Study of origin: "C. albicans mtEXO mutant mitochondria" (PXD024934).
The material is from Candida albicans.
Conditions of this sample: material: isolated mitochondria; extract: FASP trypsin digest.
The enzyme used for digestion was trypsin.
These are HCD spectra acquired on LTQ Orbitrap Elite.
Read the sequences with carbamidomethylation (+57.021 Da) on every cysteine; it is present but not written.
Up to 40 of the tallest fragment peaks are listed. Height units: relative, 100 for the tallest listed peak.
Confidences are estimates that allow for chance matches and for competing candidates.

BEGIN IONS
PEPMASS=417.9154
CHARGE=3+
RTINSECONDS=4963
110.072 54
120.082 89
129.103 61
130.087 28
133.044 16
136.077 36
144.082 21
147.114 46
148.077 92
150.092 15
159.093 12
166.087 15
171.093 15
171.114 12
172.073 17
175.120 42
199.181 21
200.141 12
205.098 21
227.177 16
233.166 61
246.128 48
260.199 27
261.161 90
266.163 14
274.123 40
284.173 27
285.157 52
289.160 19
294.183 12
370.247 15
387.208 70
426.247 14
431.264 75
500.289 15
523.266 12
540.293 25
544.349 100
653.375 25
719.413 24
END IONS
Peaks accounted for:
mz,ion
147.11,y1 +K
284.17,y2 +H
426.25,y4 +AA
540.29,y5 +N
653.38,y6 +L
274.12,b2 +CL
387.21,b3 +L
500.29,b4 +L
129.10,y1-H2O
130.09,y1-NH3
266.16,y2-H2O
523.27,y5-NH3
133.04,a1
246.13,a2
110.07,immonium H
Peptide call: CLLLVLNAAHK, 99%
Modified residues: only the fixed ones
Elemental formula: C56H98N16O14S
Calculated mass: 1250.7169 Da
Matched intensity: 35%
Protein's organism: Candida albicans
Measured neutral mass: 1250.724 Da
Residues the ladder does not order: C1-L2